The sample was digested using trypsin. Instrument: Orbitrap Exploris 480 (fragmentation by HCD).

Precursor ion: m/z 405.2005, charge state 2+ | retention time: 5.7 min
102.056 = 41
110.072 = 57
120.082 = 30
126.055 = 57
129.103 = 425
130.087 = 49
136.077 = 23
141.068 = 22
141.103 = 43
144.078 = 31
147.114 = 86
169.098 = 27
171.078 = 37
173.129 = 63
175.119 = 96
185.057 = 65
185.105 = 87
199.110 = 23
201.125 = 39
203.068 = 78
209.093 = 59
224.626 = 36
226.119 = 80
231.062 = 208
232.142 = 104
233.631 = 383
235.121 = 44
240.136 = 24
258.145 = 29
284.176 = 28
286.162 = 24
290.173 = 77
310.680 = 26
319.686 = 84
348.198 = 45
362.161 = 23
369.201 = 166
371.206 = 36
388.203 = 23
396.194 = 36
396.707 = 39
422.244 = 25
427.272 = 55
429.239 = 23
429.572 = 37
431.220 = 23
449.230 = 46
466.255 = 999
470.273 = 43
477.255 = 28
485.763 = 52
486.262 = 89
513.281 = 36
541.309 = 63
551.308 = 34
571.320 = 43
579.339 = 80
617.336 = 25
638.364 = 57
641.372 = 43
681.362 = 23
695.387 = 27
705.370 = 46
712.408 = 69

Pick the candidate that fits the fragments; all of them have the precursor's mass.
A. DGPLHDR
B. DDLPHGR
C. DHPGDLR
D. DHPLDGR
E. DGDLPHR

It is B, DDLPHGR. The counts of b and y ions that match are 1 for A, 8 for B, 1 for C, 2 for D and 1 for E.

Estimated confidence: almost certain
Peak assignments: imm(H) (110.072), y1 (175.119), a2 (203.068), b2 (231.062), y2 (232.142), y4++ (233.631), PH internal (235.121), y5++ (290.173), y3 (369.201), p-H2O++ (396.194), y4-NH3 (449.230), y4 (466.255), y5 (579.339)